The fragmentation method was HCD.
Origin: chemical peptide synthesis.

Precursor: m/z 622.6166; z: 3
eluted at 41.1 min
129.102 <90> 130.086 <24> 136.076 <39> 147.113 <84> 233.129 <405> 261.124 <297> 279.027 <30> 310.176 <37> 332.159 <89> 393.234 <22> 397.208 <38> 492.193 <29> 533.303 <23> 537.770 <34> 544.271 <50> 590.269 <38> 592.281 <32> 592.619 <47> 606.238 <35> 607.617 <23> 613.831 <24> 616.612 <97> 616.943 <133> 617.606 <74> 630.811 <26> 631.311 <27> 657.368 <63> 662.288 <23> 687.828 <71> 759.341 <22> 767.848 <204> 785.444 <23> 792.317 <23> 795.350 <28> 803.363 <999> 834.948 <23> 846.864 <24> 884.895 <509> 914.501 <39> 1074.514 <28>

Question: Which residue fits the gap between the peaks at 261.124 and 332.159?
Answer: The residue matching the gap of 71.035 is alanine (A), residue mass 71.037.

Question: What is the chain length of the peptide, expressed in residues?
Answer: 14 residues in total.

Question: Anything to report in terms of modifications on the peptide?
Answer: Modified: yes (carbamidomethylation on C4 and carbamidomethylation on C7).

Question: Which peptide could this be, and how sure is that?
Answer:
1. PYAC(cam)NWC(cam)EKLFSYK	0.99

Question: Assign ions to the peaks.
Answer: 803.363 [y12++]; 884.895 [y13++]; 233.129 [a2+]; 261.124 [b2+]; 767.848 [y11++]; 616.943 [parent-NH3+++]; 616.612 [parent-H2O+++]; 129.102 [y1-H2O+]; 332.159 [b3+]; 147.113 [y1+]; 687.828 [y10++]; 657.368 [y5+]; 544.271 [y4+]; 914.501 [y7+]; 136.076 [imm. Y]; 590.269 [y13+++]; 397.208 [y3+]; 310.176 [y2+]; 606.238 [b5+]; 537.770 [y8++]; 492.193 [b4+]; 1074.514 [y8+]; 631.311 [y9++ M+1]; 630.811 [y9++]; 130.086 [y1-NH3+]; 792.317 [b6+]; 785.444 [y6+]; 393.234 [y6++]; 759.341 [y11-NH3++]